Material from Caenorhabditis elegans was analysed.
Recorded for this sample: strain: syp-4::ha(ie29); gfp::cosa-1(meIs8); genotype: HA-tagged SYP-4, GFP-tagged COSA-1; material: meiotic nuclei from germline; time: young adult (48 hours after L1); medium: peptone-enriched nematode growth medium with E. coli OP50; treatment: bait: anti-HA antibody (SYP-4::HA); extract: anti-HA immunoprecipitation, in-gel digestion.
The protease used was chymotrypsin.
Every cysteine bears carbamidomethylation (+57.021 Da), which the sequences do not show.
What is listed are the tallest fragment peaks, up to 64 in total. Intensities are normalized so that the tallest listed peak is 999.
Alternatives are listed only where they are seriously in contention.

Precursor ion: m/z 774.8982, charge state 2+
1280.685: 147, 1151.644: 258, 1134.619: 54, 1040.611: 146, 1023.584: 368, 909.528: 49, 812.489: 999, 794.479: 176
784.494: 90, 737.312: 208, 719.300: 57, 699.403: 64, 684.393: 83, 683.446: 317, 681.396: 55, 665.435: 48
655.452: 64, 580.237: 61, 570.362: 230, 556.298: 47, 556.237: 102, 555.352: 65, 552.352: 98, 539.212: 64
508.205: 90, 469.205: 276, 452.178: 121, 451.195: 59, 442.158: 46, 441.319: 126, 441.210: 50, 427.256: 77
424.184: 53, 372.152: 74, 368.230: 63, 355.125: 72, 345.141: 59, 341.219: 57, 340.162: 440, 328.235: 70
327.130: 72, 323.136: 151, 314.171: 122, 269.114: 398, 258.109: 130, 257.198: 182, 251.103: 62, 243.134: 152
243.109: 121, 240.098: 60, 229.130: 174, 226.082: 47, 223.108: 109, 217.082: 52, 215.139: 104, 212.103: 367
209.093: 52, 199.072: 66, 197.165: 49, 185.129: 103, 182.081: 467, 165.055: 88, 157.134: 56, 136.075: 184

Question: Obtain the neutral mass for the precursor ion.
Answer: Take the m/z, subtract 1.00728, multiply what remains by 2, and you get 1547.782 Da.

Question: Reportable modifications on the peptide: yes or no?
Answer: The answer is no.

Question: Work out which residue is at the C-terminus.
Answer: Residue: tyrosine (Y).

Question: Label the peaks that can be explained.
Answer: 182.081 [y1 +Y] | 269.114 [y2 +S] | 737.312 [y6] | 257.198 [b2 +KK] | 328.235 [b3 +A] | 441.319 [b4 +L] | 570.362 [b5 +E] | 683.446 [b6 +L] | 812.489 [b7 +E] | 1023.584 [b9 +PN] | 1151.644 [b10 +Q] | 1280.685 [b11 +E] | 251.103 [y2-H2O] | 508.205 [y4-H2O] | 719.300 [y6-H2O] | 552.352 [b5-H2O] | 665.435 [b6-H2O] | 794.479 [b7-H2O] | 1134.619 [b10-NH3] | 655.452 [a6] | 784.494 [a7] | 157.134 [int AL-CO] | 185.129 [int AL] | 199.072 [int ES-H2O] | 212.103 [int PN] | 215.139 [int LE-CO] | 217.082 [int ES] | 240.098 [int QE-H2O] | 243.109 [int NQ] | 243.134 [int LE] | 258.109 [int QE] | 314.171 [int ALE] | 327.130 [int QES-H2O] | 340.162 [int PNQ] | 345.141 [int QES] | 372.152 [int NQE] | 427.256 [int ALEL] | 469.205 [int EPNQ] | 556.237 [int PNQES] | 136.075 [Y immonium]

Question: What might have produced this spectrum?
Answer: {"KKALELEPNQESY": 0.99}

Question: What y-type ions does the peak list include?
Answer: y1, y2 and y6.